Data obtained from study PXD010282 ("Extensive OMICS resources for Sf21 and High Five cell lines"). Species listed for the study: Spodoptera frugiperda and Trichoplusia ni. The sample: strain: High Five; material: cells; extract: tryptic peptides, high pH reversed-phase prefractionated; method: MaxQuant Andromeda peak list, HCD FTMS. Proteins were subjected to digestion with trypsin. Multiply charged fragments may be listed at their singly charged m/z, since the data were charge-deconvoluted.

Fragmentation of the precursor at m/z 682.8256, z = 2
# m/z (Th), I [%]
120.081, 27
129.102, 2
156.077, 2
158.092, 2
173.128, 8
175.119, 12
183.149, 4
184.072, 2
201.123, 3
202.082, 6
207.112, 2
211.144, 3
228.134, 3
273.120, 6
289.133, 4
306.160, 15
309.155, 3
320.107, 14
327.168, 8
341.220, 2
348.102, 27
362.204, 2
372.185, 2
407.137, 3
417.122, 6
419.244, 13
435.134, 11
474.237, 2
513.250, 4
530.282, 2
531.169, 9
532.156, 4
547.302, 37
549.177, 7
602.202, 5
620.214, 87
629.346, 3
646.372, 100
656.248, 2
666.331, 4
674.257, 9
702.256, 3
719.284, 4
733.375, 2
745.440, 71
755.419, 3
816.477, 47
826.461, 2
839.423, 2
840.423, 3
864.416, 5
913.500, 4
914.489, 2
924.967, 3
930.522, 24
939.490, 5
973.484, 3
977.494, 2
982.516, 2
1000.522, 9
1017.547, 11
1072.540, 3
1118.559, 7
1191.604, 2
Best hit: C(+39.99)GFSNAVVQIMR (confidence 70%) / something else (confidence 30%)
Observed mass: 1363.637 Da
Assigned peaks: imm. F = 120.08 | y1-NH3 = 158.09 | y1 = 175.12 | SN-H2O internal = 184.07 | SN internal = 202.08 | VQ internal = 228.13 | SNA internal = 273.12 | y2-NH3 = 289.13 | y2 = 306.16 | a3 = 320.11 | VQI internal = 341.22 | b3 = 348.10 | a4 = 407.14 | b4-H2O = 417.12 | y3 = 419.24 | b4 = 435.13 | y4-NH3 = 530.28 | b5-H2O = 531.17 | y4 = 547.30 | b5 = 549.18 | b6-H2O = 602.20 | b6 = 620.21 | y5-NH3 = 629.35 | y5 = 646.37 | b7-NH3 = 702.26 | b7 = 719.28 | y6 = 745.44 | y7 = 816.48 | y8-NH3 = 913.50 | y8 = 930.52 | y9-NH3 = 1000.52 | y9 = 1017.55